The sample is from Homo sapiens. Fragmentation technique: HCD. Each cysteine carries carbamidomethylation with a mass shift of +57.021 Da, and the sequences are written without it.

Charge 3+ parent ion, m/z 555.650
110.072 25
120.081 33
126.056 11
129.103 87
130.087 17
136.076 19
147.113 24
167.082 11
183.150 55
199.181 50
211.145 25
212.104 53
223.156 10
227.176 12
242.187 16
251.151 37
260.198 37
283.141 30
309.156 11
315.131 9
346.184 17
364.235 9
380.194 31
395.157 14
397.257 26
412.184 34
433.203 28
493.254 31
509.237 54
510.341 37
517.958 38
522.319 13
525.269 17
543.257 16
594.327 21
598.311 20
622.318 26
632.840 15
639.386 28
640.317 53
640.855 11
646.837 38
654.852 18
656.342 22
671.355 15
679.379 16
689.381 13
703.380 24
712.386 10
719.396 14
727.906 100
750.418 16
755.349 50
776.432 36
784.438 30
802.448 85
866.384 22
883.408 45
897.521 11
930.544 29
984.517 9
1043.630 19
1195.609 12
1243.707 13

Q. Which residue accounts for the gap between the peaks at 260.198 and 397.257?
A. Spacing 137.059 -> histidine (H), residue mass 137.059.

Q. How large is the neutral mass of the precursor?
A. 1663.928 Da, the result of (m/z minus 1.00728) times 3.

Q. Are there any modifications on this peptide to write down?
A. No modifications to list.

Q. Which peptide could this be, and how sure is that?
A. IPPNAELKYELHLK
Assignment confidence: 0.99

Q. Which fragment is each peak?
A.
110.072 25 imm(H)
120.081 33 unknown
126.056 11 unknown
129.103 87 y1-H2O
130.087 17 y1-NH3
136.076 19 imm(Y)
147.113 24 y1
167.082 11 unknown
183.150 55 a2
199.181 50 unknown
211.145 25 b2
212.104 53 unknown
223.156 10 unknown
227.176 12 unknown
242.187 16 y2-H2O
251.151 37 unknown
260.198 37 y2
283.141 30 PNA internal
309.156 11 PPN internal
315.131 9 NAE internal
346.184 17 unknown
364.235 9 LHL internal
380.194 31 ELH internal
395.157 14 unknown
397.257 26 y3
412.184 34 PNAE internal
433.203 28 unknown
493.254 31 unknown
509.237 54 PPNAE internal
510.341 37 y4
517.958 38 y13^3+
522.319 13 y8^2+
525.269 17 PNAEL internal
543.257 16 YELH internal
594.327 21 a6
598.311 20 unknown
622.318 26 b6
632.840 15 unknown
639.386 28 y5
640.317 53 unknown
640.855 11 unknown
646.837 38 unknown
654.852 18 unknown
656.342 22 unknown
671.355 15 unknown
679.379 16 y11^2+
689.381 13 unknown
703.380 24 b12^2+
712.386 10 unknown
719.396 14 y12-NH3^2+
727.906 100 y12^2+
750.418 16 unknown
755.349 50 unknown
776.432 36 y13^2+
784.438 30 y6-H2O
802.448 85 y6
866.384 22 unknown
883.408 45 unknown
897.521 11 unknown
930.544 29 y7
984.517 9 unknown
1043.630 19 y8
1195.609 12 unknown
1243.707 13 y10